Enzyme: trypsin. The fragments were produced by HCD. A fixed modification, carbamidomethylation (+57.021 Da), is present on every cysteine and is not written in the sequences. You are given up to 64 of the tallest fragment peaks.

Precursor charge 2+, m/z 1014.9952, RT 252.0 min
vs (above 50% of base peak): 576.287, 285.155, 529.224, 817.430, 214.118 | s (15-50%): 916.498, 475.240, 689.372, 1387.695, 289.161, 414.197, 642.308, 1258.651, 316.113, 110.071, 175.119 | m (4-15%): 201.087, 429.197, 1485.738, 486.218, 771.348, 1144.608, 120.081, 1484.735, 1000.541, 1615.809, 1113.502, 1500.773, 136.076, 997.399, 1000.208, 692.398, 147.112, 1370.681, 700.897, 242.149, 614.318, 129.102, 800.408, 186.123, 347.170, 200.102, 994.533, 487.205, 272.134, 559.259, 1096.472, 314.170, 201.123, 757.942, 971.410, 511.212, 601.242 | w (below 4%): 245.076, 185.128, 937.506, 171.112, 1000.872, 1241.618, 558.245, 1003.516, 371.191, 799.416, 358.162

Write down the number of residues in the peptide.
It has 17 residues.

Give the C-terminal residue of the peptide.
R, arginine.

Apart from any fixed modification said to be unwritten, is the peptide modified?
Yes, the peptide bears carbamylation on the N-terminus.

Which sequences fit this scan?
- [Carbamyl]-GLAEDIENEVVQITWNR - probable

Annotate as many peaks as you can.
- y1+ +R, 175.119
- y2+ +N, 289.161
- y3+ +W, 475.240
- y4+ +T, 576.287
- y5+ +I, 689.372
- y6+ +Q, 817.430
- y7+ +V, 916.498
- y9+ +EV, 1144.608
- y10+ +N, 1258.651
- y11+ +E, 1387.695
- y12+ +I, 1500.773
- y13+ +D, 1615.809
- b2+ +[Carbamyl]-GL, 214.118
- b3+ +A, 285.155
- b4+ +E, 414.197
- b5+ +D, 529.224
- b6+ +I, 642.308
- b7+ +E, 771.348
- b10+ +NEV, 1113.502
- y2-NH3+, 272.134
- y4-NH3+, 559.259
- y6-H2O+, 799.416
- y6-NH3+, 800.408
- y10-NH3+, 1241.618
- b5-H2O+, 511.212
- b9-NH3+, 997.399
- b10-NH3+, 1096.472
- a2+, 186.123
- internal-LA, 185.128
- internal-AE, 201.087
- internal-QI, 242.149
- internal-ED, 245.076
- internal-LAE, 314.170
- internal-AED, 316.113
- internal-EDI, 358.162
- internal-LAED, 429.197
- internal-IENE, 486.218
- internal-EDIE, 487.205

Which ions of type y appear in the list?
y1, y2, y3, y4, y5, y6, y7, y9, y10, y11, y12 and y13.

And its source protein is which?
116 kDa U5 small nuclear ribonucleoprotein component (EFTUD2, Q15029), residues 695 to 711.

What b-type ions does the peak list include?
b2, b3, b4, b5, b6, b7 and b10.